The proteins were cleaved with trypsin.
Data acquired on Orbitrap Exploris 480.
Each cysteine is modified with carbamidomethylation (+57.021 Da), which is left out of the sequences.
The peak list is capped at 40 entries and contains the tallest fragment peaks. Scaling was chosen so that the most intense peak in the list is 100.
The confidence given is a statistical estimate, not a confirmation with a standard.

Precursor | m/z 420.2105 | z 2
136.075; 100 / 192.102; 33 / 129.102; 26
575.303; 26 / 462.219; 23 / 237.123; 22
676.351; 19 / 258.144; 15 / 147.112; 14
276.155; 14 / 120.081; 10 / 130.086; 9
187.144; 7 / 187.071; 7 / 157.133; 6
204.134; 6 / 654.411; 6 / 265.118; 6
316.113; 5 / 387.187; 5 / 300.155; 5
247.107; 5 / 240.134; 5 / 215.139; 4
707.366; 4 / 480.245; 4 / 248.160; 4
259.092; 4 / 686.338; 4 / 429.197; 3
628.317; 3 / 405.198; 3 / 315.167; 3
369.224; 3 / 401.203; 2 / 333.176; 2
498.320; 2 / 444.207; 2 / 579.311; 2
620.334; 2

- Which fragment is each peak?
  {"129.102": "y1-H2O", "130.086": "y1-NH3", "136.075": "immonium Y", "147.112": "y1", "187.071": "int. GE", "187.144": "int. TL-CO", "215.139": "int. TL", "237.123": "a2", "247.107": "b2-H2O", "258.144": "y2-H2O", "259.092": "int. EE", "265.118": "b2", "276.155": "y2", "300.155": "int. LGE", "316.113": "int. GEE", "387.187": "y3-H2O", "401.203": "int. TLGE", "405.198": "y3", "429.197": "int. LGEE", "444.207": "y4-H2O", "462.219": "y4", "575.303": "y5", "676.351": "y6"}

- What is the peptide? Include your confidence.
  YTLGEEK
Confidence in the match: very high, 99%
Other contenders: none in contention

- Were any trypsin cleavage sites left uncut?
  The peptide contains none.

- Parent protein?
  T-complex protein 1 subunit zeta (CCT6A, P40227, Homo sapiens), residues 353 to 359 (other genes whose proteins hold it: 2).

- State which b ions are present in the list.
  b2.